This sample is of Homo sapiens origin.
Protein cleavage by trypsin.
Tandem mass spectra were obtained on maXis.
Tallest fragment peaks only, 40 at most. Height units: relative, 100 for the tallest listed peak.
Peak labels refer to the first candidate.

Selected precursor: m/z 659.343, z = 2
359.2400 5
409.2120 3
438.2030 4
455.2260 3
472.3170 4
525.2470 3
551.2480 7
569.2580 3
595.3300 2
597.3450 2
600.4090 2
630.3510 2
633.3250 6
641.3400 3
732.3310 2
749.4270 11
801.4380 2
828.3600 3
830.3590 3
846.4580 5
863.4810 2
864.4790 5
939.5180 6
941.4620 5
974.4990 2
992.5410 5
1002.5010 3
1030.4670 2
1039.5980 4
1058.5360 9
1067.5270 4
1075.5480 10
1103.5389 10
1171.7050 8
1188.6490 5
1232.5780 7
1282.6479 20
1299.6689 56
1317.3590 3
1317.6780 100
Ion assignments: 359.2400 (y3) | 974.4990 (y8) | 1030.4670 (b9) | 1058.5360 (y9-NH3) | 1075.5480 (y9) | 1188.6490 (y10) | 1317.6780 (p)
Possible peptides:
- EITGWDEKALR, high, 90%
Theoretical neutral mass: 1316.6725 Da | Cleavages seen: 5 of 10 | Protein: Rho GTPase-activating protein 31 (ARHGAP31, Q2M1Z3) | Residues: 995-1005 | Order not shown by the fragments: G4-K8, L10-R11